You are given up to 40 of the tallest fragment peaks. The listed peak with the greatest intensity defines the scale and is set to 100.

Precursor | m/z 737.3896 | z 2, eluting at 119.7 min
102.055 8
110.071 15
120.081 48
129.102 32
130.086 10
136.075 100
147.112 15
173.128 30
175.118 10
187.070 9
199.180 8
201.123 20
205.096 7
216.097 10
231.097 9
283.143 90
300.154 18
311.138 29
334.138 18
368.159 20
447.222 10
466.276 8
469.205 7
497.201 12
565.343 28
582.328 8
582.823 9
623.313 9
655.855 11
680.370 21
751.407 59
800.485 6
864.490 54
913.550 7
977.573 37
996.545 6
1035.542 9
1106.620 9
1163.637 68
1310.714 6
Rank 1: YFGELLADVYRK (prob. 99%)
Precursor mass error: -1.2 ppm
Explained intensity: 83%
Cleavages seen: 10 of 11
Organism: Sparus aurata
Measured neutral mass: 1472.765 Da
Order not shown by the fragments: Y10-R11
What each peak is:
y1	147.112
y3	466.276
y4	565.343
y5	680.370
y6	751.407
y7	864.490
y8	977.573
y9	1106.620
y10	1163.637
y10++	582.328
y11	1310.714
y11++	655.855
b2	311.138
b3	368.159
b4	497.201
y1-H2O	129.102
y1-NH3	130.086
a2	283.143
a4	469.205
internal GE	187.070
internal FG	205.096
internal GEL	300.154
internal FGE	334.138
internal FGEL	447.222
imm E	102.055
imm F	120.081
imm Y	136.075

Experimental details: Taxon: Sparus aurata. Conditions of this sample: material: skin mucus; treatment: hypoxia. The sample was digested using trypsin. Instrument for these spectra: Q Exactive.